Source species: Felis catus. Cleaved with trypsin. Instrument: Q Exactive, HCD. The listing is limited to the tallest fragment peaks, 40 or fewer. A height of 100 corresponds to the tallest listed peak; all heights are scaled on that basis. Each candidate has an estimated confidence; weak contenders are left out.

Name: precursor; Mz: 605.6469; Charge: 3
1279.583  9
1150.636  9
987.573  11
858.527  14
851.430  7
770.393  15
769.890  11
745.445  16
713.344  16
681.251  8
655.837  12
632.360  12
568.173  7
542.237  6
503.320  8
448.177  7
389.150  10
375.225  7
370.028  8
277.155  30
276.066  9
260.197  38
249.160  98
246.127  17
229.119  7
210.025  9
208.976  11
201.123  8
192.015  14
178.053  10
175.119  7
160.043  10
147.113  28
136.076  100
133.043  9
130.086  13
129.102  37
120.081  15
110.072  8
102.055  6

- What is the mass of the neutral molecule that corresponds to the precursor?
  Applying (m/z − 1.00728) × 3 yields 1813.919 Da.

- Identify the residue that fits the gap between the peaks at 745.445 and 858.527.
  Peak-to-peak difference 113.082; matches leucine or isoleucine (L/I), residue mass 113.084.

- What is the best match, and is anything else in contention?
  IYIDC(cam)YEIIEKDIK (0.99)

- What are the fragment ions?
  102.055 imm(E); 129.102 y1-18; 130.086 y1-17; 133.043 imm(C(cam)); 136.076 imm(Y); 147.113 y1; 201.123 internal-ID-28; 229.119 internal-ID; 249.160 a2; 260.197 y2; 276.066 internal-DC(cam); 277.155 b2; 375.225 y3; 389.150 internal-IDC(cam); 503.320 y4; 568.173 internal-DC(cam)YE; 632.360 y5; 655.837 y10(2+); 713.344 y11(2+); 745.445 y6; 769.890 y12(2+); 770.393 y12(2+) isotope; 851.430 y13(2+); 858.527 y7; 987.573 y8; 1150.636 y9

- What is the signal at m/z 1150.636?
  The peak at m/z 1150.636 is y9: the last 9 residues (YEIIEKDIK), charge 1+.

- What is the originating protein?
  Collagen type XII alpha 1 chain (COL12A1, A0ABI7XGY5), residues 2661 to 2674.